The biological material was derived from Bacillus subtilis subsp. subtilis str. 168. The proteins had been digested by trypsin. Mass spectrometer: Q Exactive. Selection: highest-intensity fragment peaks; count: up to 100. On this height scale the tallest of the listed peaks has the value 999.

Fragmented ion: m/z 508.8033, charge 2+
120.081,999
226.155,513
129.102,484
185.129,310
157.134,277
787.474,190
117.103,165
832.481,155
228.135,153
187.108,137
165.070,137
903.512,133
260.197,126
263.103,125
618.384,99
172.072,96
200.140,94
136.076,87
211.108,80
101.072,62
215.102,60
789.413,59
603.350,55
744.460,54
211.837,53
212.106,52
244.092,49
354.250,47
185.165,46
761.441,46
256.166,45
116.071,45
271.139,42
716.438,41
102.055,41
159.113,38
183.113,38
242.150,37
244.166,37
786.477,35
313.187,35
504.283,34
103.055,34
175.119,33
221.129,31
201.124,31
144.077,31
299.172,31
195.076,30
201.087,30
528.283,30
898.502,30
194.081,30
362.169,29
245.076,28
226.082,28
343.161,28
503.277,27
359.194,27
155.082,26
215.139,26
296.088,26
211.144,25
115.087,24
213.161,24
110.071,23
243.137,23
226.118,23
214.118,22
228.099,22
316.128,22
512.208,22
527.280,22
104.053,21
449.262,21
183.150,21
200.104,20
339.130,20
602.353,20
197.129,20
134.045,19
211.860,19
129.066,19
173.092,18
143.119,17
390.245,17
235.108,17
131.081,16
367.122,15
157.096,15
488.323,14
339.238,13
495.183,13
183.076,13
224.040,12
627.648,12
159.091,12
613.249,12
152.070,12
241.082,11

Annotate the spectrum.
129.102 is y1-18, 185.129 is b2, 157.134 is a2, 832.481 is y8, 903.512 is y9, 260.197 is y2, 618.384 is y6, 761.441 is y7, 256.166 is b3

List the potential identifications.
IAAE[+14.0157]GSTLIK
Assignment confidence: probable, 90%
Could also be: none

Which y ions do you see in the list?
y2, y6, y7, y8 and y9.